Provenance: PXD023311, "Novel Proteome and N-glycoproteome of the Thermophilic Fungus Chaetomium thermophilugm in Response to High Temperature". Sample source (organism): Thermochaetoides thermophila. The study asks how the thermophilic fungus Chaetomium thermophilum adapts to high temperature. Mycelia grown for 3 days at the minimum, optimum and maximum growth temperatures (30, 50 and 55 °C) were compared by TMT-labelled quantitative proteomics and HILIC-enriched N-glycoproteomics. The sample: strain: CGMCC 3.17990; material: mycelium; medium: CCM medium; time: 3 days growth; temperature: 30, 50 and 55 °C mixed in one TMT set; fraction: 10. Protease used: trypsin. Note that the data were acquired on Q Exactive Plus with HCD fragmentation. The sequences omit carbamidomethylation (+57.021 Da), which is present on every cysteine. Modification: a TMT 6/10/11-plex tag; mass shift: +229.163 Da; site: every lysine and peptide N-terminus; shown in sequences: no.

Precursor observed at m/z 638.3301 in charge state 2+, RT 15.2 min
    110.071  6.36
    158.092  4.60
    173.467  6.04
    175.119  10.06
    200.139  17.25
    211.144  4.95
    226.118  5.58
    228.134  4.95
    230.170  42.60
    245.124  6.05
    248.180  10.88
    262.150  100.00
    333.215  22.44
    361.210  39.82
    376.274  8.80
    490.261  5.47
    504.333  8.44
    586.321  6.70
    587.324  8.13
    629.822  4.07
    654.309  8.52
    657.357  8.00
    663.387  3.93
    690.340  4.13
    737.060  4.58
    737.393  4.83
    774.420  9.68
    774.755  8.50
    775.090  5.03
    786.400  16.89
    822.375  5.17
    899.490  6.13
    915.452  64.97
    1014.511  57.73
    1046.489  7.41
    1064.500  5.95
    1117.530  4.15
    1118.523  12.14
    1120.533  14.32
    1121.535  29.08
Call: MPQAELDSR
P(correct): 99%
Modified residues: only the fixed ones
Molecular formula: C50[13C]4H91N14[15N]O18S
Precursor error: -2.8 ppm
Backbone bonds with an ion: 7 of 8
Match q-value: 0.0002
Source protein: Zinc finger domain-containing protein (CTHT_0036810, G0S7M0)
Location: 15-23
Protein's organism: Chaetomium thermophilum
Observed mass: 1274.646 Da
Order taken from the database: P2-Q3
Assigned peaks:
y1-NH3 158.092
y1 175.119
int. PQ 226.118
cleaved tag 230.170
y2-NH3 245.124
y2 262.150
a1 333.215
b1 361.210
y4 490.261
b3 586.321
parent-NH3 2+ 629.822
int. PQAELD 654.309
b4 657.357
y6 690.340
b5 786.400
b6 899.490
y8 915.452
b7 1014.511